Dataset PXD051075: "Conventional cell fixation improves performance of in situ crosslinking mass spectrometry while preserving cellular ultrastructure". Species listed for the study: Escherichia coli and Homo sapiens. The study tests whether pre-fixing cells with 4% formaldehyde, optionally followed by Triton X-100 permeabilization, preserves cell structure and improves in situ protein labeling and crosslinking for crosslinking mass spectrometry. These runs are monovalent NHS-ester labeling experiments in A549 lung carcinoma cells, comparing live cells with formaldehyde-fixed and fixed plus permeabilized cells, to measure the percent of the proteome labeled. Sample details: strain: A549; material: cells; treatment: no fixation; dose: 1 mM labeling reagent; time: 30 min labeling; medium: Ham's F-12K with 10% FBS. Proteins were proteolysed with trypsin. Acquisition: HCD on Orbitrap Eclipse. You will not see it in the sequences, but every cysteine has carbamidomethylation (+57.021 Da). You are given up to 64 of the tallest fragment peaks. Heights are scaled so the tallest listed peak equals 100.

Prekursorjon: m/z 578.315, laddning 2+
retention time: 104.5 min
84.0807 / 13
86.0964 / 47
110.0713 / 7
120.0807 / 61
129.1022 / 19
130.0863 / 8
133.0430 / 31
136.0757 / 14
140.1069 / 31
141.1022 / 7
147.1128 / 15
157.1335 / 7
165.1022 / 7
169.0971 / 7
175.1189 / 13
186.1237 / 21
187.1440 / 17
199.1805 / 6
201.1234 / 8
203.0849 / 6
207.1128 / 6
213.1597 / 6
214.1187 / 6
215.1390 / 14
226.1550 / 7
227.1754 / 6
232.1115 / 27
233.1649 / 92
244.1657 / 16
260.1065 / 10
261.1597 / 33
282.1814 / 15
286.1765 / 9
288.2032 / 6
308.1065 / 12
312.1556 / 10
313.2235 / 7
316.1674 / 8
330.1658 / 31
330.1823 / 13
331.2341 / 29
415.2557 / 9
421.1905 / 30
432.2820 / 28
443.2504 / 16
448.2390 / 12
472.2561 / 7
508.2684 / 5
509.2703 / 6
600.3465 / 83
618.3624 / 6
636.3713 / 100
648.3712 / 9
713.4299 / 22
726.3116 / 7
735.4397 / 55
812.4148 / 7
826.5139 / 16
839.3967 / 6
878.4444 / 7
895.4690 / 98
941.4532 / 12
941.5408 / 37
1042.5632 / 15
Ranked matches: {"LFCVGFTK[+56.0262]K": "90%"}
Modified residues: propionylation on K8; Molecular formula: C55H86N12O13S; Calculated monoisotopic mass: 1154.6158 Da; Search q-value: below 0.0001; Protein's organism: Homo sapiens; Residues the ladder does not order: L1-F2, G5-F6
Annotation: 84.0807 [Imm-K-NH3], 86.0964 [Imm-L/I], 120.0807 [Imm-F], 129.1022 [y1-H2O], 130.0863 [y1-NH3], 133.0430 [Imm-C(cam)], 147.1128 [y1], 232.1115 [int(CV-CO)], 233.1649 [a2], 260.1065 [int(CV)], 261.1597 [b2], 286.1765 [int(TK[+56.0262])], 308.1065 [int(FC)], 313.2235 [y2-H2O], 331.2341 [y2], 415.2557 [y3-NH3], 421.1905 [b3], 432.2820 [y3], 448.2390 [y7++], 618.3624 [y5-H2O], 636.3713 [y5], 735.4397 [y6], 878.4444 [y7-NH3], 895.4690 [y7]